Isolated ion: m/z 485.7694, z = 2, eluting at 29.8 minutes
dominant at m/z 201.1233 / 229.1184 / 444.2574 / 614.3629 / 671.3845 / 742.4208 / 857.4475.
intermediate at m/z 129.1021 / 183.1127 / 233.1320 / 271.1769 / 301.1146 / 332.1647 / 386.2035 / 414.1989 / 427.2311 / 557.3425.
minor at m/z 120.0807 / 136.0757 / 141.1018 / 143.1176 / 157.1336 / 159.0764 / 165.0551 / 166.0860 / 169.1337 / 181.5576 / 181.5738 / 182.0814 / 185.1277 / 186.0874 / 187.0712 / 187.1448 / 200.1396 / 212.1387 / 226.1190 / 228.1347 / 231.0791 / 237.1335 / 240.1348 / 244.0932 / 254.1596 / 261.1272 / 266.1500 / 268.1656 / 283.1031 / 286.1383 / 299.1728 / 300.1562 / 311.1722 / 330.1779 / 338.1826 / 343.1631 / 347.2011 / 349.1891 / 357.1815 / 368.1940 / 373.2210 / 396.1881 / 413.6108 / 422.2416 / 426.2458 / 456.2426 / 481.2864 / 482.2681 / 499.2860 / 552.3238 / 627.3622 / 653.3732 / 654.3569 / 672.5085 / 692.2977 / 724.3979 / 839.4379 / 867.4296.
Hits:
- LDAGGIPRTA 99%
Molecular formula: C41H71N13O14
Error: -0.1 ppm
Bond coverage: 7 of 9
Protein's organism: Homo sapiens
Cleavage: one end was not made by the enzyme
Order not fixed by the main ion series: R8-A10
Marked peaks:
742.4208	y8
444.2574	y4
671.3845	y7
857.4475	y9
229.1184	b2
614.3629	y6
201.1233	a2
427.2311	y4-NH3
301.1146	int(DAGG)
557.3425	y5
414.1989	b5
386.2035	a5
159.0764	int(DA-CO)
300.1562	b3
839.4379	y9-H2O
396.1881	b5-H2O
244.0932	int(DAG)
254.1596	int(PR)
299.1728	y6-NH3 2+
186.0874	int(AGG)
187.0712	int(DA)
653.3732	y7-H2O
347.2011	y3
357.1815	b4
268.1656	int(GIP)
426.2458	y4-H2O
330.1779	y3-NH3
654.3569	y7-NH3
228.1347	int(GGI)

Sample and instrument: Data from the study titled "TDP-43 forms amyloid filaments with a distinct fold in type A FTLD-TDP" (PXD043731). In terms of species, the sample is from Homo sapiens. Proteins were cut into peptides with chymotrypsin. Instrument: Orbitrap Eclipse, HCD.